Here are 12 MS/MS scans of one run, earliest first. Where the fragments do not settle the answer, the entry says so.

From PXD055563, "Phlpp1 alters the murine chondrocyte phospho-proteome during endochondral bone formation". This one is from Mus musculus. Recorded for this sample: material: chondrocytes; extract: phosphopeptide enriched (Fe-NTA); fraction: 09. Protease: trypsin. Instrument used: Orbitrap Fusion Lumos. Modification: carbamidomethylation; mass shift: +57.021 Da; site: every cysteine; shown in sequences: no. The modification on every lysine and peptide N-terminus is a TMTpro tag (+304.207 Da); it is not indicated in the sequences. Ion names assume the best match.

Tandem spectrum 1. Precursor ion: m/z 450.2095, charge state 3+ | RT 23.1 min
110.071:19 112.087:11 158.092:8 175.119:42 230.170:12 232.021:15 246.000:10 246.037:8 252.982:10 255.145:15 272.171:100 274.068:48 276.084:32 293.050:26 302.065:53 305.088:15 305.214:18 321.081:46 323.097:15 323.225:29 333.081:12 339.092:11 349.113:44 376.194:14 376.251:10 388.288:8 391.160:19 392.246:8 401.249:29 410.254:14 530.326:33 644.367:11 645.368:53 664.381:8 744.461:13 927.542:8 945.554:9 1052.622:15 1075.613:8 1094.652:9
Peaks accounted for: no assignments
Matches: no reliable match
Measured neutral mass: 1347.607 Da

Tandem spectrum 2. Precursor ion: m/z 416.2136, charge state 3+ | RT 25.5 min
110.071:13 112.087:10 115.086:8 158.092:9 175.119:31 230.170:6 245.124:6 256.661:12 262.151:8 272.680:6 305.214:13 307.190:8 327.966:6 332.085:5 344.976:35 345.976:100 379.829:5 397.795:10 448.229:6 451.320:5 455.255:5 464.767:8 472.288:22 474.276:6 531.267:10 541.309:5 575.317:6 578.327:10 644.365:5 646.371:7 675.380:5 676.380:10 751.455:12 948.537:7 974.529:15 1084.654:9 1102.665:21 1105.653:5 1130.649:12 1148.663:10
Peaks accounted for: no assignments
Matches: no confident match
Measured neutral mass: 1245.619 Da

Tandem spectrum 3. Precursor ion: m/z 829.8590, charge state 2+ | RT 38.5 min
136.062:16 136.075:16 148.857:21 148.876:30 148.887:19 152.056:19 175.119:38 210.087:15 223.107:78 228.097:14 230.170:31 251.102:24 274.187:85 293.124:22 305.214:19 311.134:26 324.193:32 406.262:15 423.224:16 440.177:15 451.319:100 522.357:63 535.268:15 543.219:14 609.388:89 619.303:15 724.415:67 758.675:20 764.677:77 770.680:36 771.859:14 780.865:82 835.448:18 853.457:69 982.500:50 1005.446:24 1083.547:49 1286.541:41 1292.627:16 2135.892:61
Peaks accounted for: no assignments
Matches: not identified
Measured neutral mass: 1657.703 Da

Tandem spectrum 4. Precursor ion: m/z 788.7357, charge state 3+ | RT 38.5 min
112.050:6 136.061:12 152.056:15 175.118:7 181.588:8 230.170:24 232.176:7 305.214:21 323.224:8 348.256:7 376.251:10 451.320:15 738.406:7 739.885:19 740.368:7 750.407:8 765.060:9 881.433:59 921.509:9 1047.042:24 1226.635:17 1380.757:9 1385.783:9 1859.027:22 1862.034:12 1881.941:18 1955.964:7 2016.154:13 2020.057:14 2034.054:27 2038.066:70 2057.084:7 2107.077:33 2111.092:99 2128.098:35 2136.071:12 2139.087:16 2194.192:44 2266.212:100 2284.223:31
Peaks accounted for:
- y1 +R, 175.118
- b10(2+), 881.433
- intact tag, 305.214
Matches:
  TGTQHDAAY[+79.9663]KLSNNR | very low, 25%
  T[+79.9663]GTQHDAAYKLSNNR | very low, 5%
Measured neutral mass: 2363.185 Da

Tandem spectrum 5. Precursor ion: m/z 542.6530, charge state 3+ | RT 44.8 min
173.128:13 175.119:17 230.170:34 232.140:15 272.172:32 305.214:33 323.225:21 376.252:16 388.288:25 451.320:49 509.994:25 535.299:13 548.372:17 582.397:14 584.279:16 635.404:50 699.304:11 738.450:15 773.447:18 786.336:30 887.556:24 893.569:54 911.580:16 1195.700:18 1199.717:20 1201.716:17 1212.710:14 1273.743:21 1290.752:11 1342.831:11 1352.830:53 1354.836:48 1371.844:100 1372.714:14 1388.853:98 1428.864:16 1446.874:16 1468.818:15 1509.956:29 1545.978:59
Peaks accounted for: no assignments
Matches: no reliable match
Measured neutral mass: 1624.937 Da

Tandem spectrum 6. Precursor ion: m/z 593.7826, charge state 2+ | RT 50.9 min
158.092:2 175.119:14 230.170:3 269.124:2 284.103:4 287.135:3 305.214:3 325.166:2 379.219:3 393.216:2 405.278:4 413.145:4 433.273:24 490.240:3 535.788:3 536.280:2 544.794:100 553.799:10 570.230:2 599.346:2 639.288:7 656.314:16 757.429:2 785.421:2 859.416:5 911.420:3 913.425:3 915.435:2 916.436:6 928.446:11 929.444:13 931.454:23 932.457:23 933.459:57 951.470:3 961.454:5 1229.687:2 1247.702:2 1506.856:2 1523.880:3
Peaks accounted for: no assignments
Matches: unknown
Measured neutral mass: 1185.551 Da

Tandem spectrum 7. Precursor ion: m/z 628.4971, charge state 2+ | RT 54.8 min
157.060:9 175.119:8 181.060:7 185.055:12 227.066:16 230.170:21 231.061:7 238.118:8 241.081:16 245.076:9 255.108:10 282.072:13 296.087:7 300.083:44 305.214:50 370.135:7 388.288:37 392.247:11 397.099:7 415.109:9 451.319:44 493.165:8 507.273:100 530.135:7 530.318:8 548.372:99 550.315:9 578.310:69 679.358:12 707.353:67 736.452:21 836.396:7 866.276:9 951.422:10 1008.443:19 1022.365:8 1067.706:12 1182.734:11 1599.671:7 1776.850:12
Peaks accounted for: no assignments
Matches: no peptide assigned
Measured neutral mass: 1254.980 Da

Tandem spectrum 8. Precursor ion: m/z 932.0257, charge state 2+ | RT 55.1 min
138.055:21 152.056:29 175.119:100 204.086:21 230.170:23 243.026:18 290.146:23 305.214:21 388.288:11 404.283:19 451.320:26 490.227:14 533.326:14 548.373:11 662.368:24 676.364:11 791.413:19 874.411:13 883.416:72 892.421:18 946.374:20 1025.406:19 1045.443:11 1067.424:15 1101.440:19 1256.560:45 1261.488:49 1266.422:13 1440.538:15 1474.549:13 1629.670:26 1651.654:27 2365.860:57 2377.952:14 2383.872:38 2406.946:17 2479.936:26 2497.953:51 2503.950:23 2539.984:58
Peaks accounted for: no assignments
Matches: none found
Measured neutral mass: 1862.037 Da

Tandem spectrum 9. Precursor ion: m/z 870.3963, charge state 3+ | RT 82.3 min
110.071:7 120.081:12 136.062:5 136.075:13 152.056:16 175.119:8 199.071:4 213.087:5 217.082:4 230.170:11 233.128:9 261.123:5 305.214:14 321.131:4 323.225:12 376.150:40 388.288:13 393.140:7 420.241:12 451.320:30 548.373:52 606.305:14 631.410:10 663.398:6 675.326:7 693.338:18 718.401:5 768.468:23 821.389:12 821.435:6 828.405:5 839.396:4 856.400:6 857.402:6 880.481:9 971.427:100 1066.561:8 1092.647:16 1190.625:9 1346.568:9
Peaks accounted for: no assignments
Matches: unassigned
Measured neutral mass: 2608.167 Da

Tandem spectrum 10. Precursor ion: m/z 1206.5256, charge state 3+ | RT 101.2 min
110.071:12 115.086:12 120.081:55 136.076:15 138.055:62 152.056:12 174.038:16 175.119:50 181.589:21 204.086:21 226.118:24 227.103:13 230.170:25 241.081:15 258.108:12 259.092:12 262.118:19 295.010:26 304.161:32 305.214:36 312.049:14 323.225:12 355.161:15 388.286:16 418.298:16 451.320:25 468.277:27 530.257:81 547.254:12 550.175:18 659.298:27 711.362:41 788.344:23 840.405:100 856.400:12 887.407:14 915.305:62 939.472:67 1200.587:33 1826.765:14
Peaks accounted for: no assignments
Matches: unidentified
Measured neutral mass: 3616.555 Da

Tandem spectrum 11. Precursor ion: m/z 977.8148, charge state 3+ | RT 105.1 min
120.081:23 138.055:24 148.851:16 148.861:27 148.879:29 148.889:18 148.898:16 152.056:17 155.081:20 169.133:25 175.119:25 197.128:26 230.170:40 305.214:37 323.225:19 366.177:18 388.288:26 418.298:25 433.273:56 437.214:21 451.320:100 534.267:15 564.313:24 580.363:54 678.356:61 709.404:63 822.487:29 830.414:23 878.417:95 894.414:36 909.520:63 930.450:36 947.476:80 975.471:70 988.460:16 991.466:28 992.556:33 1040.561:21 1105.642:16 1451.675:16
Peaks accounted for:
- y1 +K, 451.320
- y2 +E, 580.363
- y3 +E, 709.404
- y4 +L, 822.487
- y5 +S, 909.520
- y6 +M, 1040.561
- b1 +Q, 433.273
- b2 +M, 564.313
- b3 +N, 678.356
- b5-H3PO4, 894.414
- b6-H3PO4, 991.466
- internal PPGN, 366.177
- internal PPGNA, 437.214
- internal PPPGNA, 534.267
- intact tag, 305.214
Matches:
  QMNM[+15.9949]S[+79.9663]PPPGNAGPVIMSLEEK | high, 90%
  QMNMS[+79.9663]PPPGNAGPVIM[+15.9949]SLEEK | very low, 5%
Matched intensity: 45%
Bonds covered: 9 of 20
Measured neutral mass: 2930.423 Da

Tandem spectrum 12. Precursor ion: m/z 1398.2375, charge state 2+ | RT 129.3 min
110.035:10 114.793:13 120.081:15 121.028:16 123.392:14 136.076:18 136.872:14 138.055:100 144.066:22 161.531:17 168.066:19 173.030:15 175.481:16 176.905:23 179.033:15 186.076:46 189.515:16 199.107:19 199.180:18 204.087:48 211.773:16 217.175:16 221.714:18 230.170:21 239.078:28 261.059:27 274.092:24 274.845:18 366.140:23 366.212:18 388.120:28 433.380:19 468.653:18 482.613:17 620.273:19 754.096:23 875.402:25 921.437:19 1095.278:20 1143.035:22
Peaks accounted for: no assignments
Matches: no reliable match
Measured neutral mass: 2794.460 Da